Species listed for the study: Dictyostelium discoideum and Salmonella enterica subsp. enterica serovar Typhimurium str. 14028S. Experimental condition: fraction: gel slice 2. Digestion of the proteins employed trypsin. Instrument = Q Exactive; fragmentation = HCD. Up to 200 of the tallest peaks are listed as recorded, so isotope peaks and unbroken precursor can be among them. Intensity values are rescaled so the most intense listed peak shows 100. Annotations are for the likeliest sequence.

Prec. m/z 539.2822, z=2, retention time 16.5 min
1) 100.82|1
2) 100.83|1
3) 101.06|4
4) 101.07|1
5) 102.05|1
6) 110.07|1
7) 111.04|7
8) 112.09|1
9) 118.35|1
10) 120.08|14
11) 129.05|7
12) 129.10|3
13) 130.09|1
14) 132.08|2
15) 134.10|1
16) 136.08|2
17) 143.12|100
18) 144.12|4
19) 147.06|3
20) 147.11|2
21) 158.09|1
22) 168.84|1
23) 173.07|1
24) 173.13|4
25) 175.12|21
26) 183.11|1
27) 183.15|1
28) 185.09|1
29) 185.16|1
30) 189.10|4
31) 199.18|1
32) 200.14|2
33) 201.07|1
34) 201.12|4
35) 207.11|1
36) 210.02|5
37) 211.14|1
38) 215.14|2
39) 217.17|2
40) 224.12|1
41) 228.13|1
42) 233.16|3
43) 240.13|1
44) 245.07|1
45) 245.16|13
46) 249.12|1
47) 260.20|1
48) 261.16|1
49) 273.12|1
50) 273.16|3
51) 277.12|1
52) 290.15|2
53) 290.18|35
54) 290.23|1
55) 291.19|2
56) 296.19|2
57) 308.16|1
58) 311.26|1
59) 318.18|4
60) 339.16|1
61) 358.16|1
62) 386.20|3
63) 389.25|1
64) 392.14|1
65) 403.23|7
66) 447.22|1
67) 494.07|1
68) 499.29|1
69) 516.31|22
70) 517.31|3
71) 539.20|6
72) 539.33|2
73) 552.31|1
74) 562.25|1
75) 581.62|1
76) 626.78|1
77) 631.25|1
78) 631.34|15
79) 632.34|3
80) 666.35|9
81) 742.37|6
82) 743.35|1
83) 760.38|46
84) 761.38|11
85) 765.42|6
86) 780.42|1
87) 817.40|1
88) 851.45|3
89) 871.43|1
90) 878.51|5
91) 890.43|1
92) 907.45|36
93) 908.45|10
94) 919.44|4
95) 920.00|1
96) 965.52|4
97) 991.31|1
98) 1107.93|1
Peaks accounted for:
175.12 y(1) +R
403.23 y(3) +LD
516.31 y(4) +I
631.34 y(5) +D
760.38 y(6) +E
907.45 y(7) +F
318.18 b(2) +[Carbamidomethyl]-LF
447.22 b(3) +E
562.25 b(4) +D
158.09 y(1)-NH3
273.12 y(2)-NH3
386.20 y(3)-NH3
499.29 y(4)-NH3
742.37 y(6)-H2O
743.35 y(6)-NH3
143.12 a(1)
290.18 a(2)
245.07 int ED
249.12 int FE-CO
277.12 int FE
358.16 int EDI
392.14 int FED
102.05 imm. E
112.09 imm. R-NH3
120.08 imm. F
144.12 a(1) isotope
291.19 a(2) isotope
517.31 y(4) isotope
761.38 y(6) isotope
908.45 y(7) isotope
Match: [Carbamidomethyl]-LFEDILDR
How sure: high, 85%
Also possible: none in contention
Modified residues: carbamidomethylation on the N-terminus | Formula: C48H76N12O16 | Calculated monoisotopic mass: 1076.5502 Da | Share of listed intensity explained: 70% | Bonds covered: 6 of 7 | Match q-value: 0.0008 | Protein match: WD40 repeat-containing protein (DDB_G0293070, Q54CB5) | Position in protein: 1235-1242 | Species: Dictyostelium discoideum | Neutral mass: 1076.550 Da | Residues whose order the peaks leave open: L6-D7